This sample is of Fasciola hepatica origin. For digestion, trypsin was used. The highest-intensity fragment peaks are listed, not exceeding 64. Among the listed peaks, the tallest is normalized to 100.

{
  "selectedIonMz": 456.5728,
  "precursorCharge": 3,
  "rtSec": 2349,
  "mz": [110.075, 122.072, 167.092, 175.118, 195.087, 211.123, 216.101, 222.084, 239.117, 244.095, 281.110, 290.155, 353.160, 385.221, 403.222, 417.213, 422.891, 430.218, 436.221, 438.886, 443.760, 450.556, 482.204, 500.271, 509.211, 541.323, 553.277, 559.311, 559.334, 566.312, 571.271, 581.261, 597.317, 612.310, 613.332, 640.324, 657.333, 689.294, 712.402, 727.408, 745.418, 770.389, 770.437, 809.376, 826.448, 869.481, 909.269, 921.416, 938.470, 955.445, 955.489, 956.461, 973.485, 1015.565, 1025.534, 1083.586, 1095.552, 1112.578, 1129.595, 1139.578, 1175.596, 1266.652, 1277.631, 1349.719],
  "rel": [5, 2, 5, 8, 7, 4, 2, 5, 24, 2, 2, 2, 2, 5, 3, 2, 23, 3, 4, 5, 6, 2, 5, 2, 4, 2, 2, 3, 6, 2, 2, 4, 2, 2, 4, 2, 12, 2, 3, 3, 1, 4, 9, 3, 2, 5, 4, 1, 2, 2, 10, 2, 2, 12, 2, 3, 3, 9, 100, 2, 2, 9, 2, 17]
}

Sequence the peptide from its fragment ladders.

Precursor: m/z 456.5728; charge: 3+; neutral mass: 1366.697 Da.

In the y series, reading runs from the C-terminus and begins at water plus a proton (19.018):
y1 175.118: +156.100 = R
y3 403.222: +228.104 = a gap (could be D + L/I, or E + V, or M + P, or N + N, in either order)
y4 559.334: +156.112 = R
y? 1015.565: +456.231 = a gap of unknown composition
y? 1129.595: +114.030 = N
y? 1266.652: +137.057 = H
The whole peptide (MH+) lies 101.05 above the last y ion, matching T

b fragments, read from the N-terminus, starting with one proton (1.007):
b2 239.117: +238.110 = a gap (could be H + T, in either order)
b3 353.160: +114.043 = N
b4 482.204: +129.044 = E
b5 581.261: +99.057 = V
b7 809.376: +228.115 = a gap (could be D + L/I, or E + V, in either order)

Putting the steps together: THNEV(228.115 Da)R(228.104 Da)R. This is not a full sequence.

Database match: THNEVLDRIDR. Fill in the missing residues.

228.115 Da is LD, whose residues add up to 228.111.
228.104 Da is ID, whose residues add up to 228.111.
Calculated mass 1366.695 Da; observed 1366.697 Da.

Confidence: near certain, 99%
Fragment assignments: 175.118 = y1, 211.123 = a2, 239.117 = b2, 244.095 = int(NE), 353.160 = b3, 385.221 = y3-H2O, 403.222 = y3, 422.891 = y10^3, 443.760 = y7^2, 482.204 = b4, 541.323 = y4-H2O, 553.277 = a5, 559.334 = y4, 581.261 = b5, 657.333 = y5-NH3, 809.376 = b7, 869.481 = y7-NH3, 1015.565 = y8, 1112.578 = y9-NH3, 1129.595 = y9, 1175.596 = b10-H2O, 1266.652 = y10